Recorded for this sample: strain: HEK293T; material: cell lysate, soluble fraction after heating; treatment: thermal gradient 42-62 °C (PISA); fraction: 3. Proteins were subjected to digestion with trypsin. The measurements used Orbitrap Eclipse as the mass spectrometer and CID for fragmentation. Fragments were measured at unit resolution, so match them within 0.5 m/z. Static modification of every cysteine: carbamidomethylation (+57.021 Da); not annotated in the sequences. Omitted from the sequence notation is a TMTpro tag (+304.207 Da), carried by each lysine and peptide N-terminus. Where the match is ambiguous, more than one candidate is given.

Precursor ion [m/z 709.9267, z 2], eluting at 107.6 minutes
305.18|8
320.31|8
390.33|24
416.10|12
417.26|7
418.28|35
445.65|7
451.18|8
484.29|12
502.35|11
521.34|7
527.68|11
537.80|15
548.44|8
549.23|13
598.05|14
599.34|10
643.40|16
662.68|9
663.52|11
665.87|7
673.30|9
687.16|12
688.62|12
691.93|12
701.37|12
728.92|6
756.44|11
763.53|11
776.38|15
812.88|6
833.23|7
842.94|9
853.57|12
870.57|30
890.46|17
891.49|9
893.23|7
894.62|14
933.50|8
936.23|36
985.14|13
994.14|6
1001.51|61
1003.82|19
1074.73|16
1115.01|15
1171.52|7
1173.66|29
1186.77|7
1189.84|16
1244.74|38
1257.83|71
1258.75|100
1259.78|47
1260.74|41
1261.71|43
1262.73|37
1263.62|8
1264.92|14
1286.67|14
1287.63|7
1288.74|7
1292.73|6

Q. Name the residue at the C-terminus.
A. Arginine, i.e. R.

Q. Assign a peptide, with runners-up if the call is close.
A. LMNLGGLAVAR
Confidence: high

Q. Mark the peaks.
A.
390.33 → a(1)
418.28 → b(1)
521.34 → a(2)
549.23 → b(2)
643.40 → y(7)
663.52 → b(3)
756.44 → y(8)
776.38 → b(4)
870.57 → y(9)
890.46 → b(6)
891.49 → b(6) isotope
1001.51 → y(10)
1074.73 → b(8)
1173.66 → b(9)
1244.74 → b(10)

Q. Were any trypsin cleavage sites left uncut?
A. Count: 0.

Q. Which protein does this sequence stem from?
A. Transgelin-2 (TAGLN2, P37802), residues 129 to 139.

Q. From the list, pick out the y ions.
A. y7, y8, y9 and y10.